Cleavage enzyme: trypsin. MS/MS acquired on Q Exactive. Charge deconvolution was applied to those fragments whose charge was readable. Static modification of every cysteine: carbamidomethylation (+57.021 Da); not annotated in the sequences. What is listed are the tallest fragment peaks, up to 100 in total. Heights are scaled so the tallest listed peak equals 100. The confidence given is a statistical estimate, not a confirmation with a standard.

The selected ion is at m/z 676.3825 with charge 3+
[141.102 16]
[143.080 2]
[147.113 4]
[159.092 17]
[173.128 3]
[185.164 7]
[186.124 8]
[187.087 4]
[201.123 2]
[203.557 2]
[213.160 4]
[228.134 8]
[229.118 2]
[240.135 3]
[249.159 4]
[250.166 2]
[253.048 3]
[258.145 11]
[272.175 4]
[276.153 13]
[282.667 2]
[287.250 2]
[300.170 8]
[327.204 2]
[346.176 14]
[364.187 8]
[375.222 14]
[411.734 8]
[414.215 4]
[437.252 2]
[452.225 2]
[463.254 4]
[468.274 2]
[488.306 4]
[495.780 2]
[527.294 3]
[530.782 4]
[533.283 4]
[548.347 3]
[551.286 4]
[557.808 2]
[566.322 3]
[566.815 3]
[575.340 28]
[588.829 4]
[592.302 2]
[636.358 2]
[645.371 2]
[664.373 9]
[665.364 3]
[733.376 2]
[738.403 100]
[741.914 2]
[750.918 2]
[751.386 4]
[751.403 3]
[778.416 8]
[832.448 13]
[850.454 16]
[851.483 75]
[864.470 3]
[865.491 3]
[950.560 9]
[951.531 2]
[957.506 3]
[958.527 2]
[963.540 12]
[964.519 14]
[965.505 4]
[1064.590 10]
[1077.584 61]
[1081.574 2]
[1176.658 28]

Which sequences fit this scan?
1. IWNIHSVLNVLYSLVEK | firm

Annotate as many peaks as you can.
147.113 y1, 159.092 immonium W, 173.128 int SL-28, 185.164 int VL-28, 201.123 int SL, 213.160 int VL, 228.134 int NI, 229.118 int VE, 258.145 y2-18, 272.175 a2, 276.153 y2, 300.170 b2, 327.204 int VLN, 346.176 int LYS-18, 364.187 int LYS, 375.222 y3, 414.215 b3, 437.252 int IHSV, 452.225 int NIHS, 463.254 int VLYS, 488.306 y4, 527.294 b4, 530.782 b9-17^2, 575.340 y5, 588.829 b10^2, 636.358 b11-18^2, 645.371 b11^2, 733.376 b6-18, 738.403 y6, 741.914 y13-18^2, 750.918 y13^2, 751.386 b6, 832.448 b7-18, 850.454 b7, 851.483 y7, 950.560 y8, 963.540 b8, 1064.590 y9, 1077.584 b9, 1176.658 b10

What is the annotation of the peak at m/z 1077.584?
The m/z 1077.584 peak is b9, meaning the first 9 residues (IWNIHSVLN), charge 1+.

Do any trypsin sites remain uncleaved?
Zero missed sites.

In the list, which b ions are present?
b2, b3, b4, b6, b7, b8, b9, b10 and b11.

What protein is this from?
Eukaryotic translation initiation factor 3 subunit L (v1g169424, A7SDW5), residues 186 to 202 (shared; other genes: 1).